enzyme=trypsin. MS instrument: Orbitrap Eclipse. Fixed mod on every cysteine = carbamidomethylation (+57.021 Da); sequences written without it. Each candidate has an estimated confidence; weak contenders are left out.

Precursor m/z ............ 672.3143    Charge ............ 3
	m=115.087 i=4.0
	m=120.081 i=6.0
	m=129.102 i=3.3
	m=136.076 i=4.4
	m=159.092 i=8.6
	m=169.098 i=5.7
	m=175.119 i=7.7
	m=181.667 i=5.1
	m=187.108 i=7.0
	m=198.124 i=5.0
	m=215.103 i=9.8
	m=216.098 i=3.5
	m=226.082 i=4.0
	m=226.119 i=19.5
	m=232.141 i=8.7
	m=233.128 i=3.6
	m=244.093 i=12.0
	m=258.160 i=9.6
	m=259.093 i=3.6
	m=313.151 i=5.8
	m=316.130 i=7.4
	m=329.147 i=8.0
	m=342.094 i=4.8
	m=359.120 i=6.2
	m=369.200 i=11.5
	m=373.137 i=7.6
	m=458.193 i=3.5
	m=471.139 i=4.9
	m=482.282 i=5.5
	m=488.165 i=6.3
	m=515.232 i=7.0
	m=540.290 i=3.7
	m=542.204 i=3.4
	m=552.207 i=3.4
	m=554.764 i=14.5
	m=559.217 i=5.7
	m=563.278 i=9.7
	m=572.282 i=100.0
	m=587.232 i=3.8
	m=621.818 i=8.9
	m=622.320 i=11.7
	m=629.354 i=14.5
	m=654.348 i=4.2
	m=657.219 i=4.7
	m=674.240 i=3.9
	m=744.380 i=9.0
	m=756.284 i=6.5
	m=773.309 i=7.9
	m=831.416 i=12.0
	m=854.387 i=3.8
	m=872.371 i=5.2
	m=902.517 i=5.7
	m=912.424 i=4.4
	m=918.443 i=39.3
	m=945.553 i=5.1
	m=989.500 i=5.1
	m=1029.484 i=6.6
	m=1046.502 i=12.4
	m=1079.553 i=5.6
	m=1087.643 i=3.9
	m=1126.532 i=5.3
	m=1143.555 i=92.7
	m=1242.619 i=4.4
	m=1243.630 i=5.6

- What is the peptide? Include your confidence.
  VDNEEWVPQSSDFLHGR (confident)

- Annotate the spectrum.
  175.119 = y1, 232.141 = y2, 369.200 = y3, 482.282 = y4, 629.354 = y5, 744.380 = y6, 831.416 = y7, 918.443 = y8, 1046.502 = y9, 1143.555 = y10, 572.282 = y10++, 1242.619 = y11, 621.818 = y11++, 215.103 = b2, 329.147 = b3, 458.193 = b4, 587.232 = b5, 773.309 = b6, 872.371 = b7, 233.128 = y4-NH3++, 1029.484 = y9-NH3, 1126.532 = y10-NH3, 563.278 = y10-H2O++, 756.284 = b6-NH3, 187.108 = a2, 198.124 = internal PQ-CO, 216.098 = internal QS, 226.082 = internal NE-H2O, 226.119 = internal PQ, 244.093 = internal NE, 259.093 = internal EE, 313.151 = internal PQS, 316.130 = internal EW, 359.120 = internal DNE, 373.137 = internal NEE, 488.165 = internal DNEE, 559.217 = internal NEEW, 120.081 = Imm-F, 159.092 = Imm-W, 622.320 = y11++ isotope, 1243.630 = y11 isotope